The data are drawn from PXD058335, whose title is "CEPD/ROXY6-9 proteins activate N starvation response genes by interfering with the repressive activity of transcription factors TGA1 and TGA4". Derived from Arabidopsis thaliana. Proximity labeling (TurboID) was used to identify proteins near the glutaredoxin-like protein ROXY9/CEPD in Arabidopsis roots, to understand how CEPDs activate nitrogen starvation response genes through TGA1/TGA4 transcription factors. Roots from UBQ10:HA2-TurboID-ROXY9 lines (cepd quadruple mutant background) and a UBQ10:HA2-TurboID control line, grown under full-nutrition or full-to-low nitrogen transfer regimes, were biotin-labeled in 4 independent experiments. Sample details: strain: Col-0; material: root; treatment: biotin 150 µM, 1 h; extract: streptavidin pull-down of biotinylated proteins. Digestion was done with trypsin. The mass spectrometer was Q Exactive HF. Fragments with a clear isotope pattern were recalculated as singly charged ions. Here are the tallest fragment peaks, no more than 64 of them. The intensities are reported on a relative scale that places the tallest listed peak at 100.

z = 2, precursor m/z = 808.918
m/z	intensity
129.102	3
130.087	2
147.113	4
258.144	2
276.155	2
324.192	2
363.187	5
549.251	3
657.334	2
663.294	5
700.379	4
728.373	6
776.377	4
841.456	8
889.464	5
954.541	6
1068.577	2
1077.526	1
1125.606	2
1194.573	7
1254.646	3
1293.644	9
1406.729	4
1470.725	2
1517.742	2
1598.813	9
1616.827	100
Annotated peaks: 1616.827 [parent]; 1194.573 [b11-NH3]; 147.113 [y1]; 129.102 [y1-H2O]; 1517.742 [y13]; 1470.725 [b13]; 130.087 [y1-NH3]; 1077.526 [y9]
Suggested sequence: VPETLSQEVVEQMK 60%; else ANGQLDLEMAGLKEK 5%
Another sequence also explains some of the peaks.
Observed mass: 1615.821 Da